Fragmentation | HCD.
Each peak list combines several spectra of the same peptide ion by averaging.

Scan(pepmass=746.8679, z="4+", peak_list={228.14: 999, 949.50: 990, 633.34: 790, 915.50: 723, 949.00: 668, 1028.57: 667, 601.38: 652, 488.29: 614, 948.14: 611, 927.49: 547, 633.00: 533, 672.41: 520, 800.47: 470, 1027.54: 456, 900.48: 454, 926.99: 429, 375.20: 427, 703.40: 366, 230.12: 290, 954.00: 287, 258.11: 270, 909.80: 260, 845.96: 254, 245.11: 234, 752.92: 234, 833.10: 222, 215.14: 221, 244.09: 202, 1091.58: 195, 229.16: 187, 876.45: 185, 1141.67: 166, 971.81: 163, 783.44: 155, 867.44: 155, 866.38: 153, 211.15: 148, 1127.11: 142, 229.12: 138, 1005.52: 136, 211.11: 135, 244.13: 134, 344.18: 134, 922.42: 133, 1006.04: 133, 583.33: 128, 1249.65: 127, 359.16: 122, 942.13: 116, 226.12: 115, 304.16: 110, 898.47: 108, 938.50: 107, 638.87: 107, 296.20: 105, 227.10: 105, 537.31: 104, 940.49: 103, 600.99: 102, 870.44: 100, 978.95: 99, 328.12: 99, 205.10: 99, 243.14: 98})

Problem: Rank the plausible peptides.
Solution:
1. AADTEDEAKFSEWVELLLDQALLAER plus a sodium ion in place of a proton (+21.982 Da), site not determined 0.99

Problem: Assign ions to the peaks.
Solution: 915.50 is y8 | 1028.57 is y9 | 601.38 is y5 | 488.29 is y4 | 948.14 is y24^3+ | 672.41 is y6 | 800.47 is y7 | 1027.54 is y17^2+ | 375.20 is y3 | 703.40 is y12^2+ | 230.12 is a3 | 954.00 is y16^2+ | 258.11 is b3 | 909.80 is y23^3+ | 845.96 is y14^2+ | 752.92 is y13^2+ | 833.10 is y21^3+ | 244.09 is int DQ | 1091.58 is y18^2+ | 1141.67 is y10 | 971.81 is y25^3+ | 783.44 is y7-NH3 | 1127.11 is y19^2+ | 229.12 is int LD | 922.42 is b16^2+ | 359.16 is b4 | 304.16 is y2 | 898.47 is y8-NH3 | 978.95 is b17^2+

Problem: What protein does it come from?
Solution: Chaperone protein HtpG (htpG, P0A6Z3), residues 580 to 605.